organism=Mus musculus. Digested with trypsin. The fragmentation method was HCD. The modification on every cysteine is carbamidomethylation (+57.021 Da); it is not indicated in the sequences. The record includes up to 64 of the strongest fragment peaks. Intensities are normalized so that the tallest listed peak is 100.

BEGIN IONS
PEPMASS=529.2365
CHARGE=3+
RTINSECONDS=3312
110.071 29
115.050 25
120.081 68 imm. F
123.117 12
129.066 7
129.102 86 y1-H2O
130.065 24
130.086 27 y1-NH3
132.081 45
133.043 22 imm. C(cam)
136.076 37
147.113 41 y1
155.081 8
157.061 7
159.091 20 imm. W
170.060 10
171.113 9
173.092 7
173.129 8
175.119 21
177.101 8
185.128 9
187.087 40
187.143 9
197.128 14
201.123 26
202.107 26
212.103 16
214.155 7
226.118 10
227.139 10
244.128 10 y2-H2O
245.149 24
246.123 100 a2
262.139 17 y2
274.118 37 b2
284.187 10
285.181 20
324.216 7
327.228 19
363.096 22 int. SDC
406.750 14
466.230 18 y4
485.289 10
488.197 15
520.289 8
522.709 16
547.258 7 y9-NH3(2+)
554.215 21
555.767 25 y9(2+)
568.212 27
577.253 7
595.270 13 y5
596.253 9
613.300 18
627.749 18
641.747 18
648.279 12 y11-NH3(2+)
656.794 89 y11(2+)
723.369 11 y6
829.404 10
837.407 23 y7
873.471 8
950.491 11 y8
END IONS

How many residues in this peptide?
Length: 13 residues.

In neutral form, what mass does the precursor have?
Computed: 1584.688 Da. Method: (m/z − 1.00728) × 3.

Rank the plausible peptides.
SWSDCLNKEGFDK 0.99

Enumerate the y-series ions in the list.
y1, y2, y4, y5, y6, y7, y8, y9 and y11.

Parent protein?
FACT complex subunit SPT16 (Supt16h, Q920B9), residues 149 to 161 (other genes whose proteins hold it: 1).